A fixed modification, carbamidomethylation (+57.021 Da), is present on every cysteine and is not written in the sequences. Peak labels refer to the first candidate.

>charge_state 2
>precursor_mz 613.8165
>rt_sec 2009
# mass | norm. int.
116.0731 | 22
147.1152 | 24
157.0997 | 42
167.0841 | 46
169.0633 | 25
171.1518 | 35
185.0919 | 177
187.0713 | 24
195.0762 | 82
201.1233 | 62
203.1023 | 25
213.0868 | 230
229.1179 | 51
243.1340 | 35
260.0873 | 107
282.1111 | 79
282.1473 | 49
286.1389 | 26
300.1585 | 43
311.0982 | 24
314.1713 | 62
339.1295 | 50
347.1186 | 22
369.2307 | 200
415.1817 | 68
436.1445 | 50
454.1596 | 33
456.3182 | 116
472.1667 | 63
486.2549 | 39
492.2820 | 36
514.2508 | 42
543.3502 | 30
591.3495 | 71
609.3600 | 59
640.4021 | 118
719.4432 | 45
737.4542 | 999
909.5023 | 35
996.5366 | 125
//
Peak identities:
147.1152  y1
456.3182  y4
543.3502  y5
640.4021  y6
737.4542  y7
369.2307  y7 2+
909.5023  y9
996.5366  y10
719.4432  y7-H2O
213.0868  b2-H2O
472.1667  b5-H2O
203.1023  a2
185.0919  internal PS
260.0873  internal SGD
282.1473  internal PPS
347.1186  internal SSGD
492.2820  internal PPSPL
591.3495  internal PPSPLV
Candidate: (+42.01)-TSSGDPPSPLVK
Confidence: firm
Modified residues: acetylation on the N-terminus; Elemental formula: C53H87N13O20; Intensity explained: 71%; Backbone bonds with an ion: 7 of 11; Protein: Cell division cycle-associated protein 3 (CDCA3, Q99618); Position in protein: 80-91; Protein's organism: Homo sapiens; Neutral mass: 1225.618 Da; Order taken from the database: T1-S2, G4-D5, P9-V11

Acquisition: Biological source: Homo sapiens. Enzyme used for proteolysis: trypsin. Precursors were fragmented using HCD.